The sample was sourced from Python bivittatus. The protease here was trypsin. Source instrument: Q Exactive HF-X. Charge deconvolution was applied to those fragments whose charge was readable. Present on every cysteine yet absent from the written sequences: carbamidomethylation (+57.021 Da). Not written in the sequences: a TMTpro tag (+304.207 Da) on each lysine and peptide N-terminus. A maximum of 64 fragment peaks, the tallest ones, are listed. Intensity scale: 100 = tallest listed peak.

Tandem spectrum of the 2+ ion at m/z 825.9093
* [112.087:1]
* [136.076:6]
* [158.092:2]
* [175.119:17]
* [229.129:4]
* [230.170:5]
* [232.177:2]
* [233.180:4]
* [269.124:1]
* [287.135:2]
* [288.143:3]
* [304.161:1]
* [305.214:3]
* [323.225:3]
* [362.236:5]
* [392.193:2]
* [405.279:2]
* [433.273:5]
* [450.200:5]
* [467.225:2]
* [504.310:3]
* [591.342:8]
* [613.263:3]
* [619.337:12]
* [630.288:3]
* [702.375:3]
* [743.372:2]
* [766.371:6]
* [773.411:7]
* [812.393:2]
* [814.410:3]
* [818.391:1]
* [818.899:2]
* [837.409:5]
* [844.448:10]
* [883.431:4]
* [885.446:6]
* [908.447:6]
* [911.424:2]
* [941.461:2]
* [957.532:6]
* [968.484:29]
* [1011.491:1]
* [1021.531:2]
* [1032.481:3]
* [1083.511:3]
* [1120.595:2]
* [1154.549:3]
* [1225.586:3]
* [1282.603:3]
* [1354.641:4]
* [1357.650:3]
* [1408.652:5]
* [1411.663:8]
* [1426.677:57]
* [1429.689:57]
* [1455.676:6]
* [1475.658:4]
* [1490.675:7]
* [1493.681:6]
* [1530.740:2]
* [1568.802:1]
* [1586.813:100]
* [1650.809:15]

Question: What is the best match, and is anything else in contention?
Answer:
1. GAADM(ox)AAIYYER [firm]

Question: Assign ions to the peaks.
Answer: 175.12 y1; 304.16 y2; 467.23 y3; 630.29 y4; 743.37 y5; 814.41 y6; 885.45 y7; 1032.48 y8; 362.24 b1; 433.27 b2; 504.31 b3; 619.34 b4; 766.37 b5; 837.41 b6; 908.45 b7; 1021.53 b8; 158.09 y1-NH3; 287.14 y2-NH3; 450.20 y3-NH3; 613.26 y4-NH3; 968.48 y8-CH4SO; 1083.51 y9-CH4SO; 1154.55 y10-CH4SO; 1225.59 y11-CH4SO; 702.38 b5-CH4SO; 773.41 b6-CH4SO; 844.45 b7-CH4SO; 957.53 b8-CH4SO; 1120.60 b9-CH4SO; 405.28 a2; 591.34 a4; 1650.81 precursor; 112.09 R-NH3 immonium; 136.08 Y immonium; 305.21 whole tag